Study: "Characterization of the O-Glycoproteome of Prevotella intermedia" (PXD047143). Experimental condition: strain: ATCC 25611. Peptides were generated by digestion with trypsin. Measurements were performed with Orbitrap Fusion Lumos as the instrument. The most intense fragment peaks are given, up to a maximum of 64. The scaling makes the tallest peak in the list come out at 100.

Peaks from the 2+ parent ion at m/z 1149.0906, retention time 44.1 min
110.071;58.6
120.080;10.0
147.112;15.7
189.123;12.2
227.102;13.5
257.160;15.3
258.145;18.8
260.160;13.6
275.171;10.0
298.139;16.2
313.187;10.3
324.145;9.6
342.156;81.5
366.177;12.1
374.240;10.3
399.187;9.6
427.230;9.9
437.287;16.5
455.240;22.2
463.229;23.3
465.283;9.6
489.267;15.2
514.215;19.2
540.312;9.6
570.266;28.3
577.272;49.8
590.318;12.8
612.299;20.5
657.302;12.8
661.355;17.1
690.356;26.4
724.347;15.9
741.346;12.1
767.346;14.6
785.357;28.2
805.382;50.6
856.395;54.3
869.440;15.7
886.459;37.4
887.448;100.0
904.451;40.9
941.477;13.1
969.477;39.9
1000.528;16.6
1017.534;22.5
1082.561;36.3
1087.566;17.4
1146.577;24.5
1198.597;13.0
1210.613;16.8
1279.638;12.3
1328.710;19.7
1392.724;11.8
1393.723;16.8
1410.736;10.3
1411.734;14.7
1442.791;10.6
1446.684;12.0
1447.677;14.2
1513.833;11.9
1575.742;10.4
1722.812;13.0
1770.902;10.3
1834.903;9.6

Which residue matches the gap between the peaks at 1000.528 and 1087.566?
The separation is 87.038, consistent with serine (S) at residue mass 87.032.

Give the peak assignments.
147.112 -> y1 | 275.171 -> y2 | 374.240 -> y3 | 489.267 -> y4 | 590.318 -> y5 | 661.355 -> y6 | 887.448 -> y8 | 1000.528 -> y9 | 1087.566 -> y10 | 1328.710 -> y12 | 342.156 -> b3 | 455.240 -> b4 | 570.266 -> b5 | 657.302 -> b6 | 785.357 -> b7 | 856.395 -> b8 | 969.477 -> b9 | 1082.561 -> b10 | 1210.613 -> b11 | 1410.736 -> b13 | 257.160 -> y2-H2O | 258.145 -> y2-NH3 | 869.440 -> y8-H2O | 1198.597 -> y11-NH3 | 324.145 -> b3-H2O | 767.346 -> b7-H2O | 1279.638 -> b12-H2O | 1392.724 -> b13-H2O | 1393.723 -> b13-NH3 | 941.477 -> a9 | 227.102 -> int. PE | 298.139 -> int. PEA | 313.187 -> int. QAL | 366.177 -> int. HLD | 399.187 -> int. PEAT | 514.215 -> int. PEATN(+0.98) | 110.071 -> Imm-H | 120.080 -> Imm-F | 1411.734 -> b13 13C

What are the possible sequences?
FGHLDSQALLQSLPEATN(+0.98)VQK (99%)